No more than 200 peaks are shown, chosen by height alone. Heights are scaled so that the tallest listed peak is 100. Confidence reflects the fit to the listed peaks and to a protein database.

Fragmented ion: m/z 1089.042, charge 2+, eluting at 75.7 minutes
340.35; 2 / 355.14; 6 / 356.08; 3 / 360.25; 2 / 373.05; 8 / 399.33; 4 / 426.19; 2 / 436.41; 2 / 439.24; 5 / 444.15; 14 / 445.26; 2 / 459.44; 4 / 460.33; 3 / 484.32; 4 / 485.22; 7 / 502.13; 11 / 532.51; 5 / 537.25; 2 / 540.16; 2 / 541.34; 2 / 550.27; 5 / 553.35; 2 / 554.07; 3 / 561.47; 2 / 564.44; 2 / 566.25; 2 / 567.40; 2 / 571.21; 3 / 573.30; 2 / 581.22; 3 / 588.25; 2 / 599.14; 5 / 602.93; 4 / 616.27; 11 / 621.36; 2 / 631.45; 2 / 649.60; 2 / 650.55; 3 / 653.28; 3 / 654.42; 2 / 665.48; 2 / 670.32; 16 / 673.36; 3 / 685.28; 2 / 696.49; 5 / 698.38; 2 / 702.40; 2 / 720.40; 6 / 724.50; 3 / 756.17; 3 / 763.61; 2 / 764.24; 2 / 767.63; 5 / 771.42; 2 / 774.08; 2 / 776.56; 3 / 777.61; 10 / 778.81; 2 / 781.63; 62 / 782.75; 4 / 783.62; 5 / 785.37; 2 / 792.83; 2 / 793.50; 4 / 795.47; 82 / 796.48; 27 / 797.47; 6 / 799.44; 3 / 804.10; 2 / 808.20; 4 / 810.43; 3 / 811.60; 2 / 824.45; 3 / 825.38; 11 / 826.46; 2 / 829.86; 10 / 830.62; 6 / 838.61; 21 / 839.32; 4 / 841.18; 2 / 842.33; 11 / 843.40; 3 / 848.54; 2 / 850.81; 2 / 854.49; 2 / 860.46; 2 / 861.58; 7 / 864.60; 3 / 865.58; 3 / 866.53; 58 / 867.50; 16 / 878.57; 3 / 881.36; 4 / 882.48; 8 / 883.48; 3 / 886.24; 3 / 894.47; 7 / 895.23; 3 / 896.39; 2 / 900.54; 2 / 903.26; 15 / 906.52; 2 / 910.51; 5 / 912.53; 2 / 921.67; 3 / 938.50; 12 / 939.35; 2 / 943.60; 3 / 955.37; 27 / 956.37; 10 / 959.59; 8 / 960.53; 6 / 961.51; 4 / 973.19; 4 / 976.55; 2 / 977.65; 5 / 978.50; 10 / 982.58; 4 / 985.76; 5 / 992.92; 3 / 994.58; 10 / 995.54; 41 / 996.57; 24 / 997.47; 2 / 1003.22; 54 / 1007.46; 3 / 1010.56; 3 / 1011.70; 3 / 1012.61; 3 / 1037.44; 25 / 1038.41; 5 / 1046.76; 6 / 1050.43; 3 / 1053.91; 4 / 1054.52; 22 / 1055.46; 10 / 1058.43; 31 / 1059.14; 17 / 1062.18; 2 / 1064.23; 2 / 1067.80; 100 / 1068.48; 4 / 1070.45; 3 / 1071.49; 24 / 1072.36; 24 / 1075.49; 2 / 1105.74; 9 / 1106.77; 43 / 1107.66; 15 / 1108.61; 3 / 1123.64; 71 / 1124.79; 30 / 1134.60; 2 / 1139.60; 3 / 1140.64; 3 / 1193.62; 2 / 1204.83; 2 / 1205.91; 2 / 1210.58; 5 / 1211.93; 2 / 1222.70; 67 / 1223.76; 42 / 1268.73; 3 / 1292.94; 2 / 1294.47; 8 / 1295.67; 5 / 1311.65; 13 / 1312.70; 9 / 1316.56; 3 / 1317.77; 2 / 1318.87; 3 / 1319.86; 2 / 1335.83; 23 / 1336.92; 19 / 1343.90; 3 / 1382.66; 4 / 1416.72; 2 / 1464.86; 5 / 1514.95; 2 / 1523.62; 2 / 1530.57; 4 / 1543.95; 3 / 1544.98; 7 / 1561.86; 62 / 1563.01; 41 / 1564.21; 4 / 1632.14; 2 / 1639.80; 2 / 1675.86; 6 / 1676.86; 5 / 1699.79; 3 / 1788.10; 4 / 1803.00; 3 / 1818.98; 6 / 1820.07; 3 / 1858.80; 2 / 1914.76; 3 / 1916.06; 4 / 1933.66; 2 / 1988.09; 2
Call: (carb)-EAEENPELVQEAPHTTIVK
Match confidence: more likely than not, 65%
Precursor neutral mass: 2176.069 Da
Assigned peaks:
355.14	b3-H2O
460.33	y4
502.13	b4
561.47	y5
588.25	a5
599.14	b5-NH3
616.27	b5
685.28	a6
698.38	y6
781.63	y14++
795.47	y7
796.48	y7 M+1
825.38	b7-NH3
826.46	b7-NH3 M+1
838.61	y15++
842.33	b7
843.40	b7 M+1
848.54	y8-H2O
866.53	y8
867.50	y8 M+1
903.26	y16++
938.50	b8-NH3
939.35	b8-NH3 M+1
955.37	b8
956.37	b8 M+1
977.65	y9-H2O
978.50	y9-NH3
995.54	y9
996.57	y9 M+1
1003.22	y18++
1037.44	b9-NH3
1038.41	b9-NH3 M+1
1054.52	b9
1055.46	b9 M+1
1123.64	y10
1124.79	y10 M+1
1222.70	y11
1223.76	y11 M+1
1294.47	b11-NH3
1311.65	b11
1312.70	b11 M+1
1335.83	y12
1336.92	y12 M+1
1382.66	b12
1464.86	y13
1543.95	y14-H2O
1561.86	y14
1563.01	y14 M+1
1675.86	y15
1676.86	y15 M+1
1699.79	b15-H2O
1818.98	b16
1820.07	b16 M+1
1916.06	y17-H2O

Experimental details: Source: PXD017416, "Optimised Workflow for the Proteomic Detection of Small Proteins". The sample was taken from Bacillus subtilis subsp. subtilis str. 168. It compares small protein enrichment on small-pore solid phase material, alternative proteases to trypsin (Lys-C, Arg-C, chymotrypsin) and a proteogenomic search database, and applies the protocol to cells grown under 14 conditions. Recorded for this sample: strain: 168 trp+; material: cells; extract: Lys-C digest; method: LTQ Orbitrap Elite, CID. The digesting enzyme was trypsin. Fragmentation type: CID. Fragment tolerance: 0.5 m/z.